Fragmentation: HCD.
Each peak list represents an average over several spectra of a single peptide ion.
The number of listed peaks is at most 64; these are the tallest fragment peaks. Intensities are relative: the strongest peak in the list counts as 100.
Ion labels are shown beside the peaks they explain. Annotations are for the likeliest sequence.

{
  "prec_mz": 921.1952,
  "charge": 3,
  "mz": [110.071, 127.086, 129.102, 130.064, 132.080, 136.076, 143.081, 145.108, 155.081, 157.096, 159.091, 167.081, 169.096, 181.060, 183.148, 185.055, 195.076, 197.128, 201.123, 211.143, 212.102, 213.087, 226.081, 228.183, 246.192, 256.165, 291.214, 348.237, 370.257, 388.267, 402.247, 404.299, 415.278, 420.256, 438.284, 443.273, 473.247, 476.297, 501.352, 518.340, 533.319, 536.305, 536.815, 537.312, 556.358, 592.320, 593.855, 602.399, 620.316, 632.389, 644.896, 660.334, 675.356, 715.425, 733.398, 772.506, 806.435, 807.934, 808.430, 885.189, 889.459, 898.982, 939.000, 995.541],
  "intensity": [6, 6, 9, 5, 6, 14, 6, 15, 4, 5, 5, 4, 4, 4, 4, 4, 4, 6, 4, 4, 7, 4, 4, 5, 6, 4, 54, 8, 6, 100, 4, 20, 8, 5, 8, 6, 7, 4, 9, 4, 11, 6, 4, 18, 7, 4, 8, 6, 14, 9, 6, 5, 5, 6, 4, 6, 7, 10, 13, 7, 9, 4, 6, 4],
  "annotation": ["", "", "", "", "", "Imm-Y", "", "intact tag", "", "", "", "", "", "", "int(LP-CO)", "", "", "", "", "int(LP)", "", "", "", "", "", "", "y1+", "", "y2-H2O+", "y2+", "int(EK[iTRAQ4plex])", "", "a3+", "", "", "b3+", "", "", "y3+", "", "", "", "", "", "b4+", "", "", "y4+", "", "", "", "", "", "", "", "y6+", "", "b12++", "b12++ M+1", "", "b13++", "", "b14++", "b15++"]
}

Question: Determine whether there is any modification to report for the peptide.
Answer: Yes. What should be reported: an iTRAQ 4-plex tag on the N-terminus, an iTRAQ 4-plex tag on K10 and an iTRAQ 4-plex tag on K21.

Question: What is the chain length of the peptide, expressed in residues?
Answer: It has 21 residues.

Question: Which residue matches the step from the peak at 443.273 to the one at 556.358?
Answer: Observed difference: 113.085. Matching residue: leucine or isoleucine (L/I). Residue mass: 113.084.

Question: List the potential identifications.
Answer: [iTRAQ4plex]-QGLLGENEEK[iTRAQ4plex]LDYVLGLTLPK[iTRAQ4plex]
Conf.: 99%
Close rivals: none close

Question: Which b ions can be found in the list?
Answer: b3, b4, b12, b13, b14 and b15.